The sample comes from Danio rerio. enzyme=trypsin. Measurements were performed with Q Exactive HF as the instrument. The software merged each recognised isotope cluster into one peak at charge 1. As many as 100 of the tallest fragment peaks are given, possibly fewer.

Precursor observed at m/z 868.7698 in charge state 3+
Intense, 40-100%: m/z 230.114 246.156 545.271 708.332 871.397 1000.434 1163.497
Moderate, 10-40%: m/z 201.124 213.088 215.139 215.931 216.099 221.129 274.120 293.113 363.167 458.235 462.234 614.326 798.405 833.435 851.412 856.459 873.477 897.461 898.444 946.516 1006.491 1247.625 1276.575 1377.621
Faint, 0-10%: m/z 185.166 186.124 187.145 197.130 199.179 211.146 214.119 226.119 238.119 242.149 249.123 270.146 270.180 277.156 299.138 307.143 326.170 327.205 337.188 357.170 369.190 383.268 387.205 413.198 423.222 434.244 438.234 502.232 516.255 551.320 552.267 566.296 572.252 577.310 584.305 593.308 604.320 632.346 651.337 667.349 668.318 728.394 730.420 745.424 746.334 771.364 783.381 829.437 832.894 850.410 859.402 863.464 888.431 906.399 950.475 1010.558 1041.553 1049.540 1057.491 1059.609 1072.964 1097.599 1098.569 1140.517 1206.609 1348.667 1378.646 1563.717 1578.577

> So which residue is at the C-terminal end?
That is arginine (R).

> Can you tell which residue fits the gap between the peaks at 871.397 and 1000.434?
Gap 129.037: glutamate (E), residue mass 129.043.

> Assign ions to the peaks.
m/z 1163.497: y9
m/z 871.397: y7
m/z 708.332: y6
m/z 1000.434: y8
m/z 246.156: y2
m/z 545.271: y5
m/z 458.235: y4
m/z 1276.575: y10
m/z 363.167: b3
m/z 1377.621: y11
m/z 614.326: b6-H2O
m/z 221.129: a2
m/z 201.124: internal VT
m/z 873.477: b8
m/z 462.234: b4
m/z 213.088: internal PD
m/z 215.139: internal TI
m/z 293.113: internal YE
m/z 856.459: b8-NH3
m/z 745.424: b7
m/z 249.123: b2
m/z 728.394: b7-NH3
m/z 270.180: internal VGL
m/z 632.346: b6
m/z 226.119: internal QP
m/z 277.156: internal IY
m/z 186.124: internal NV-CO
m/z 1041.553: b10
m/z 187.145: internal TI-CO
m/z 1563.717: y13
m/z 242.149: internal LQ
m/z 214.119: internal NV
m/z 502.232: b5-NH3

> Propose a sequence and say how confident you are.
* TFNVGLLQPASVTIYEYYSPDAR - 99%

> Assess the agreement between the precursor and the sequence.
theoretical_mz=868.7709; error=-1.2 ppm.

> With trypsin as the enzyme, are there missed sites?
Count: 0.

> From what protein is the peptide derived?
Complement C3 (c3a.2, Q3MU74), residues 1455 to 1477.